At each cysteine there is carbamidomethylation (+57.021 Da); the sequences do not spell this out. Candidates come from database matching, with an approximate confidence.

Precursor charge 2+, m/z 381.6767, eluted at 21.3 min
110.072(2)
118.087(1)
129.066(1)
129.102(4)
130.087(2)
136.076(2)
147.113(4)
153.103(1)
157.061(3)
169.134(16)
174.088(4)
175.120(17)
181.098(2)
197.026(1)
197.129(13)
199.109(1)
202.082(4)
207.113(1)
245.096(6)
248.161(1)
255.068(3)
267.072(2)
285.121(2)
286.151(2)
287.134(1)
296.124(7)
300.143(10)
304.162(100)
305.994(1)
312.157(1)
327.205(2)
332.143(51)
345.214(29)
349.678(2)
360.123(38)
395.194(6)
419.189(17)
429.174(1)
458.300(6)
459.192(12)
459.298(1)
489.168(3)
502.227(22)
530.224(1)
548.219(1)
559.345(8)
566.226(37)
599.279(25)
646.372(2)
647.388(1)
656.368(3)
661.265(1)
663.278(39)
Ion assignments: 175.12 -> y1 +R | 304.16 -> y2 +E | 419.19 -> y3 +D | 566.23 -> y4 +M[Oxidation] | 663.28 -> y5 +P | 332.14 -> y5^2 | 197.13 -> b2 +VP | 459.19 -> b4 +M[Oxidation]D | 286.15 -> y2-H2O | 287.13 -> y2-NH3 | 502.23 -> y4-CH4SO | 548.22 -> y4-H2O | 599.28 -> y5-CH4SO | 300.14 -> y5-CH4SO^2 | 395.19 -> b4-CH4SO | 169.13 -> a2 | 349.68 -> prec-CH4SO^2 | 245.10 -> int. PM[Oxidation] | 360.12 -> int. PM[Oxidation]D | 489.17 -> int. PM[Oxidation]DE
Best candidate: VPM[Oxidation]DER
Estimated probability: 99%
Chemical formula: C30H51N9O12S
Calculated monoisotopic mass: 761.3378 Da
Error: +1.4 ppm
Source protein: Tyrosine-protein phosphatase non-receptor type 14 (PTPN14, Q15678)
Organism: Homo sapiens
Order taken from the database: none

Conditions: Sampled organism(s): Homo sapiens. The proteins were cleaved with trypsin. The peptide ions were fragmented by HCD.